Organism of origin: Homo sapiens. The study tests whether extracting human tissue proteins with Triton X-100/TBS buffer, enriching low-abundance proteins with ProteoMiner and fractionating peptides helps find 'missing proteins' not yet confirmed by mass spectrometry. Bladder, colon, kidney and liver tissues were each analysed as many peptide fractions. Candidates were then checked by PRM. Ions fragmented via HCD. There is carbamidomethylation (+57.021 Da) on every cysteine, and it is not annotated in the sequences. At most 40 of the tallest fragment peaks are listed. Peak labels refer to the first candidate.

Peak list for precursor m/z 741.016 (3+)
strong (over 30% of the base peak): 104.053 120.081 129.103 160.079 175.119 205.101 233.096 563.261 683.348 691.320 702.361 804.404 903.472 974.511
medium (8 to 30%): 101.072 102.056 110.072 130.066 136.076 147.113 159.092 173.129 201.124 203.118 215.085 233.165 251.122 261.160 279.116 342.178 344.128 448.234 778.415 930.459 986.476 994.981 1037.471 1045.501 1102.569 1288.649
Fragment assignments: imm. Q 101.07, imm. E 102.06, imm. M 104.05, imm. W 159.09, y1+ 175.12, a2+ 205.10, b2-H2O+ 215.09, b2+ 233.10, b3-H2O+ 344.13, y3+ 448.23, y4+ 563.26, y5+ 691.32, y6+ 804.40, y7+ 903.47, y15++ 930.46, y8+ 974.51, y16-NH3++ 986.48, y16++ 994.98, y17++ 1045.50, y9+ 1102.57, y10+ 1288.65
Possible sequences:
1. MTEAEQDKWQAVLQDCIR 99%
Cleavages seen: 12 of 17; From protein: Protein Niban 2 (NIBAN2, Q96TA1); Precursor neutral mass: 2220.026 Da